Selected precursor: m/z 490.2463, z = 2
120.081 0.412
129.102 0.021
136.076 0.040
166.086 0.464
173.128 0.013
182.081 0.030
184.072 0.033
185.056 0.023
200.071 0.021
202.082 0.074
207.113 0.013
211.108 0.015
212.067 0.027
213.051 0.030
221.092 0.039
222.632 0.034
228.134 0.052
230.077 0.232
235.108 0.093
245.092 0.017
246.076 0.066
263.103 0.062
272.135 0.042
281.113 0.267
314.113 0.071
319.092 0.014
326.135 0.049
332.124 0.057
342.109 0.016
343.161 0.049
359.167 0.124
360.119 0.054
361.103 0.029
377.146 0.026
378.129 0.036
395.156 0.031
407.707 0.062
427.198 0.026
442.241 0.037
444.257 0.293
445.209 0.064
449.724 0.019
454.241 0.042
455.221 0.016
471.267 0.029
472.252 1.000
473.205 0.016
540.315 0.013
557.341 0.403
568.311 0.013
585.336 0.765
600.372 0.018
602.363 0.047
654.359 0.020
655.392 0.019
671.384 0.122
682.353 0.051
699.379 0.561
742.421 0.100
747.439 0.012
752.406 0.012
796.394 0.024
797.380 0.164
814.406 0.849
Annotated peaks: 166.086 -> y1; 281.113 -> y2; 395.156 -> y3; 272.135 -> b2; 359.167 -> b3; 472.252 -> b4; 585.336 -> b5; 699.379 -> b6; 814.406 -> b7; 407.707 -> b7 2+; 263.103 -> y2-H2O; 377.146 -> y3-H2O; 378.129 -> y3-NH3; 454.241 -> b4-H2O; 455.221 -> b4-NH3; 568.311 -> b5-NH3; 682.353 -> b6-NH3; 796.394 -> b7-H2O; 797.380 -> b7-NH3; 444.257 -> a4; 557.341 -> a5; 671.384 -> a6; 202.082 -> internal ND-CO; 228.134 -> internal IN; 230.077 -> internal ND; 343.161 -> internal IND; 120.081 -> imm. F
Likeliest peptide: RDSIINDF
Assignment confidence: 0.99
Calculated monoisotopic mass: 978.4771 Da
Bonds covered: 6 of 7
From protein: Probable ATP-dependent RNA helicase DDX46 (DDX46, Q7L014)
Protein positions: 658-665
Neutral mass: 978.478 Da
Order not shown by the fragments: R1-D2

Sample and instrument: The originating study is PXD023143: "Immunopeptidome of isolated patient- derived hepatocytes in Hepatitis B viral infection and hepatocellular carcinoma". Sample organism: Homo sapiens. Sample conditions: extract: HLA-I bound peptides (immunoprecipitation). Proteolytic digestion was not part of the sample preparation. The instrument was Orbitrap Fusion Lumos, and the fragmentation method was HCD.